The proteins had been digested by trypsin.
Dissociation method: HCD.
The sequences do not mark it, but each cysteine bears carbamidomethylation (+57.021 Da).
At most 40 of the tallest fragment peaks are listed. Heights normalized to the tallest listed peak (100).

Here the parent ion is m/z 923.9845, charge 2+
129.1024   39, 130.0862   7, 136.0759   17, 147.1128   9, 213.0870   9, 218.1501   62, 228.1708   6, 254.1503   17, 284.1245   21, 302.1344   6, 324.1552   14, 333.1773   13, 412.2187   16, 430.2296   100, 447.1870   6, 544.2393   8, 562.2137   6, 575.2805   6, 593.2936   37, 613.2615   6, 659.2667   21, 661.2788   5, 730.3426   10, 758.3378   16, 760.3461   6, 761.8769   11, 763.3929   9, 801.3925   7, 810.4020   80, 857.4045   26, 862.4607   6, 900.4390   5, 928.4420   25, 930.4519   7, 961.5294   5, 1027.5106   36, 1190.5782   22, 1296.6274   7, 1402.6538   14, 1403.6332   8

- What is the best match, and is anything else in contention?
  VKPPEGYDVVAVYPN[Deamidated]AK
Match probability: 0.99

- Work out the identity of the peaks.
  129.1024 -> y1-H2O, 130.0862 -> y1-NH3, 136.0759 -> immonium Y, 147.1128 -> y1, 213.0870 -> int PN[Deamidated], 218.1501 -> y2, 228.1708 -> b2, 284.1245 -> int PEG, 324.1552 -> int PPE, 333.1773 -> y3, 412.2187 -> y4-H2O, 430.2296 -> y4, 447.1870 -> int PEGY, 544.2393 -> int PPEGY, 562.2137 -> int PEGYD, 593.2936 -> y5, 659.2667 -> int PPEGYD, 661.2788 -> int PEGYDV, 761.8769 -> y14 2+, 763.3929 -> y7, 801.3925 -> y15-H2O 2+, 810.4020 -> y15 2+, 862.4607 -> y8, 961.5294 -> y9

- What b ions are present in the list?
  b2.

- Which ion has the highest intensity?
  m/z 430.2296 corresponds to y4, i.e. the last 4 residues (PNAK), charge 1+.

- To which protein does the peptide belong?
  PDZ and LIM domain protein 4 (PDLIM4, P50479), residues 310 to 326.

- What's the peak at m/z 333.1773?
  The ion observed at m/z 333.1773 is y3. It represents the last 3 residues (NAK), charge 1+.